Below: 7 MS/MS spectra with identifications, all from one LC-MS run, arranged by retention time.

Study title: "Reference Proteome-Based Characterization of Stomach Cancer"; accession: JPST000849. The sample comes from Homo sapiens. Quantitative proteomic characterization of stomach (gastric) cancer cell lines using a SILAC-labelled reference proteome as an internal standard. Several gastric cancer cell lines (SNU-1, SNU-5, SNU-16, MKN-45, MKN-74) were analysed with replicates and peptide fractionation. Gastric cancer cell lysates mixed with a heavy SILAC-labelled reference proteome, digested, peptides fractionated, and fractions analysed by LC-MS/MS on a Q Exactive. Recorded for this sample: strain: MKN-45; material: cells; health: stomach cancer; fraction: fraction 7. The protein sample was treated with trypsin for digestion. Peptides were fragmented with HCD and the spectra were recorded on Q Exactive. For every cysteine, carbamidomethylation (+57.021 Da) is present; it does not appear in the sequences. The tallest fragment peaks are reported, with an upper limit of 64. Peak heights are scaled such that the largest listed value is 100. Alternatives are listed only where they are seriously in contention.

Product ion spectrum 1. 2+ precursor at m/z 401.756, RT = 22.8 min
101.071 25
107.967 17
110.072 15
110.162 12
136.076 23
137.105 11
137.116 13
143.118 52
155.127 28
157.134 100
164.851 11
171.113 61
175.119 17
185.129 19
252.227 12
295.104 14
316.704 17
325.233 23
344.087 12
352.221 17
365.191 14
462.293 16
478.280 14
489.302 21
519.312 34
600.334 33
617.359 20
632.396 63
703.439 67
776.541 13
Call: VALGHGLK(+8)
Confidence: very high
Observed mass: 801.497 Da
Annotation: 110.072 is immonium H, 137.116 is y1-H2O, 143.118 is a2, 155.127 is y1, 157.134 is int. AL-CO, 171.113 is b2, 185.129 is int. AL, 316.704 is y6²⁺, 325.233 is y3, 352.221 is y7²⁺, 365.191 is int. LGHG, 462.293 is y4, 478.280 is b5, 519.312 is y5, 632.396 is y6, 703.439 is y7

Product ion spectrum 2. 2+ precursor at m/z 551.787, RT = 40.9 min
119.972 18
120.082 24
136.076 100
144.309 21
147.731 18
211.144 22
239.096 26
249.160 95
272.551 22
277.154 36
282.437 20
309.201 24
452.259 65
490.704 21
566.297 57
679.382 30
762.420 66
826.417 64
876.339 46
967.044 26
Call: YIM(ox)LNPSSR(+6)
Confidence: very high
Observed mass: 1101.559 Da
Annotation: 136.076 is immonium Y, 249.160 is a2, 277.154 is b2, 452.259 is y4, 566.297 is y5, 679.382 is y6, 762.420 is y7-CH4SO, 826.417 is y7

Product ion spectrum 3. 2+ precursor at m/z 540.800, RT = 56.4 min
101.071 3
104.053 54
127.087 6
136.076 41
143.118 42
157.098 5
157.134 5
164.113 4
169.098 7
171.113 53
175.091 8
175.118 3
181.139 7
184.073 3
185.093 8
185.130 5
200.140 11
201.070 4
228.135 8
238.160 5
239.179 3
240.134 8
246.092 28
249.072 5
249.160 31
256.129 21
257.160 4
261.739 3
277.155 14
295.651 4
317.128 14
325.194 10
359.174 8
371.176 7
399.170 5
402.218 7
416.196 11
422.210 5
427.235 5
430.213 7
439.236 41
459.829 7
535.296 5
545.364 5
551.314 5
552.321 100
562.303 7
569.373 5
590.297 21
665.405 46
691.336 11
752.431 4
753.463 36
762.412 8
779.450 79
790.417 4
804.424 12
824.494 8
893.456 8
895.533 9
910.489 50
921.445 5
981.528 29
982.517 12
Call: VAMNILNSGR(+6)
Confidence: very high
Observed mass: 1079.585 Da
Annotation: 104.053 is immonium M, 143.118 is a2, 164.113 is y1-NH3, 171.113 is b2, 181.139 is y1, 200.140 is int. NI-CO, 228.135 is int. NI, 238.160 is y2, 246.092 is int. MN, 317.128 is int. AMN, 325.194 is y3, 359.174 is int. MNI, 399.170 is b4-NH3, 416.196 is b4, 422.210 is y4-NH3, 430.213 is int. AMNI, 439.236 is y4, 535.296 is y5-NH3, 552.321 is y5, 665.405 is y6, 779.450 is y7, 893.456 is y8-NH3, 910.489 is y8, 981.528 is y9

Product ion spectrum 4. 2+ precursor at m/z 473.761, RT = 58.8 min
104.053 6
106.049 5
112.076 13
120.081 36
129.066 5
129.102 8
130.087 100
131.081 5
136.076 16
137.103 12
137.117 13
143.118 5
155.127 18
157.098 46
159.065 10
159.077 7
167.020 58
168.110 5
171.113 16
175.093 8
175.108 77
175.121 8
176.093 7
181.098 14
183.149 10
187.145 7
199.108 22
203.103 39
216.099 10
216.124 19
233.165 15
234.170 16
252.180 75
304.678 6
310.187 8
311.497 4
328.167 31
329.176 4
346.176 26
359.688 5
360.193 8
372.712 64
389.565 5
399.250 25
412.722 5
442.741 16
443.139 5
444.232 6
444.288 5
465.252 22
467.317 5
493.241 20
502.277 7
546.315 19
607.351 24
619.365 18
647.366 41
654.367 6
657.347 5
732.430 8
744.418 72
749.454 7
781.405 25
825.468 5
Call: TTPTFFPK(+8)
Confidence: very high
Observed mass: 945.507 Da
Annotation: 120.081 is immonium F, 137.117 is y1-H2O, 155.127 is y1, 171.113 is int. TP-CO, 175.108 is a2, 181.098 is int. TP-H2O, 199.108 is int. TP, 203.103 is b2, 234.170 is y2-H2O, 252.180 is y2, 328.167 is int. PTF-H2O, 346.176 is int. PTF, 372.712 is y6²⁺, 399.250 is y3, 465.252 is prec-NH3²⁺, 546.315 is y4, 647.366 is y5, 744.418 is y6

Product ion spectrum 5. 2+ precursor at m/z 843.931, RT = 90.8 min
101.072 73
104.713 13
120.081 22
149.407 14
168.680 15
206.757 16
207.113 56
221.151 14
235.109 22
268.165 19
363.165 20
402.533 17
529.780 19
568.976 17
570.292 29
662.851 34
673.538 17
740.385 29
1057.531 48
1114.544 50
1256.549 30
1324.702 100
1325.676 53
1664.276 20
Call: SFQPLGPGYGISQSSR(+6)
Confidence: high
Observed mass: 1685.847 Da
Annotation: 101.072 is immonium Q, 120.081 is immonium F, 207.113 is a2, 235.109 is b2, 268.165 is int. PLG, 363.165 is b3, 570.292 is y5, 662.851 is y13²⁺, 740.385 is y7, 1057.531 is y10, 1114.544 is y11, 1324.702 is y13

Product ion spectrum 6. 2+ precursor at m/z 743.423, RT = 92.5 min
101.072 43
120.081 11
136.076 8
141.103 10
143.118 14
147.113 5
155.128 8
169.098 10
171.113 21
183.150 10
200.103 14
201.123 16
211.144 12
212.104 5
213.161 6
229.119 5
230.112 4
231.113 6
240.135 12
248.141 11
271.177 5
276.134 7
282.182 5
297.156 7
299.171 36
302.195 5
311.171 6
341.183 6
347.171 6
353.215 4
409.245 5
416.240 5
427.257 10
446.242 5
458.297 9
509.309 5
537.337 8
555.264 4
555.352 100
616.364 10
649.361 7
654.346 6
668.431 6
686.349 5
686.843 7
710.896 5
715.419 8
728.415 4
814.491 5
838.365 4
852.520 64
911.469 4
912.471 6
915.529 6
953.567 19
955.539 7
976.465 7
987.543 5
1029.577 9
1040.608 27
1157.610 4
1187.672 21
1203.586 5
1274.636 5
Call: VAQFSTPSLPPTLK
Confidence: very high
Observed mass: 1484.831 Da
Annotation: 101.072 is immonium Q, 120.081 is immonium F, 143.118 is a2, 147.113 is y1, 171.113 is b2, 183.150 is int. LP-CO, 200.103 is int. AQ, 201.123 is int. SL, 211.144 is int. LP, 248.141 is int. QF-CO, 271.177 is a3, 276.134 is int. QF, 299.171 is b3, 347.171 is int. AQF, 409.245 is int. LPPT, 446.242 is b4, 458.297 is y4, 537.337 is y5-H2O, 555.352 is y5, 649.361 is y12-H2O²⁺, 668.431 is y6, 852.520 is y8, 953.567 is y9, 1040.608 is y10, 1187.672 is y11

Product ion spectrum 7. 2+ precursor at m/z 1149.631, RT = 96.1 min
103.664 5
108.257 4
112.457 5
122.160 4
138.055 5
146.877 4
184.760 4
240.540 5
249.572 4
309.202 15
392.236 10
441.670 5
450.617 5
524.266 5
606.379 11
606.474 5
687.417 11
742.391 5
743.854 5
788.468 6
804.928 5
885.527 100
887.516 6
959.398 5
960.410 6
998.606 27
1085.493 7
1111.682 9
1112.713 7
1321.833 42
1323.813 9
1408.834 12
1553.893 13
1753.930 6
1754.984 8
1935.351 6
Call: ASLDSAGGSGSSPILLPTPVVGGPR(+6)
Confidence: high
Observed mass: 2297.247 Da
Annotation: 392.236 is y4, 687.417 is y7, 788.468 is y8, 885.527 is y9, 959.398 is b12-H2O, 998.606 is y10, 1111.682 is y11, 1321.833 is y13, 1408.834 is y14